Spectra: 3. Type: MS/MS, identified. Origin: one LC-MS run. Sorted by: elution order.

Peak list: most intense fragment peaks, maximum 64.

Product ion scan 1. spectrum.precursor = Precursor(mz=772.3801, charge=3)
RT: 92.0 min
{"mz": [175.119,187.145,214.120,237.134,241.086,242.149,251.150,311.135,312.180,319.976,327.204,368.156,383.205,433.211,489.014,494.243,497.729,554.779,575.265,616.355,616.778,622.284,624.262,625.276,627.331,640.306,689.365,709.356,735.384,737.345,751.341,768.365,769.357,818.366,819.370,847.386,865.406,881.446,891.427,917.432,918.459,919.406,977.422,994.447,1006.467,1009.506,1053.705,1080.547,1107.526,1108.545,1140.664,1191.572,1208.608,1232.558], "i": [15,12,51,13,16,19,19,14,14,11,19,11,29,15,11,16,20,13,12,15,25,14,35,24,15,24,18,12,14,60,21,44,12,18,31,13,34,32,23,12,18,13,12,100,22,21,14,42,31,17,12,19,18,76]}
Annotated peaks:
- 994.447: b8
- 737.345: b6
- 768.365: y6
- 1080.547: y9
- 624.262: b5
- 865.406: b7
- 881.446: y7
- 1107.526: b9
- 383.205: y3
- 640.306: y5
- 751.341: y6-NH3
- 1009.506: y8
- 497.729: b8^2
- 242.149: int(IQ)
- 1191.572: y10-NH3
- 251.150: b2
- 1208.608: y10
- 494.243: y4-NH3
- 433.211: b7^2
- 237.134: int(HV)
- 847.386: b7-H2O
- 709.356: a6
- 977.422: b8-NH3
Putative peptide: LHDEEIQELQAQIQEQHVQ [very high, 99%]
Matched intensity: 52%
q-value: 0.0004
Protein match: Vimentin (Vim, P20152)
Precursor neutral mass: 2314.118 Da
Peptide ends: one end was not made by the enzyme

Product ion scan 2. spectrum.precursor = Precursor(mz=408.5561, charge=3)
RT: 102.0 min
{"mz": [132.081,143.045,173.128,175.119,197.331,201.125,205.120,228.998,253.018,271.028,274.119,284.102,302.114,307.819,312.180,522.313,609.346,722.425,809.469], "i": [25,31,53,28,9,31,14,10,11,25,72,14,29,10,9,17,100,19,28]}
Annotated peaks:
- 609.346: y5
- 274.119: a2
- 173.128: int(LS-CO)
- 201.125: int(LS)
- 302.114: b2
- 175.119: y1
- 809.469: y7
- 722.425: y6
- 522.313: y4
- 284.102: b2-H2O
- 205.120: y3^2
- 312.180: y2
Putative peptide: DWLSISLPHR [very high, 99%]
Matched intensity: 77%
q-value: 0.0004
Protein match: Fc receptor-like S, scavenger receptor (Fcrl2, Q91YK7)
Precursor neutral mass: 1222.646 Da
Peptide ends: one end was not made by the enzyme

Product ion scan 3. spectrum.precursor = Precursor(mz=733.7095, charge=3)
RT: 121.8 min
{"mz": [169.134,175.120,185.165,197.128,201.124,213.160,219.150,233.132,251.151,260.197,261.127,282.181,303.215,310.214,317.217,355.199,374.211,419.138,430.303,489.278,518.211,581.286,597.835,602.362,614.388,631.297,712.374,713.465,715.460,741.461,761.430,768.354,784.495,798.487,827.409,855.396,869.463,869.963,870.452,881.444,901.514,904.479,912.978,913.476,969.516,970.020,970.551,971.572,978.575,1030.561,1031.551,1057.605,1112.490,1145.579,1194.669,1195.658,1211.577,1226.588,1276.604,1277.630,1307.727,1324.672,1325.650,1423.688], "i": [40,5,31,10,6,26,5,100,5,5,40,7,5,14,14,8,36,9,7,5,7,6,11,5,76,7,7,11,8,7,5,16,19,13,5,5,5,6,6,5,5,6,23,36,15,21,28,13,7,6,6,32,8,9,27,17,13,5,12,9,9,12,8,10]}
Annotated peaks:
- 185.165: a2
- 213.160: b2
- 1423.688: y12
- 1145.579: y10
- 1030.561: y9
- 489.278: y4
- 602.362: y5
- 901.514: y8
- 303.215: y2
Putative peptide: VIVFSTQFMDEADILADRK at M+1 [high, 90%]
Matched intensity: 11%
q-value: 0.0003
Protein match: ATP-binding cassette sub-family A member 9 (Abca9, Q8K449)
Precursor neutral mass: 2198.107 Da (M+1 peak)

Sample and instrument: The sample was prepared from Mus musculus. Proteins were cut into peptides with trypsin. Instrument = Orbitrap Exploris 480; fragmentation = HCD.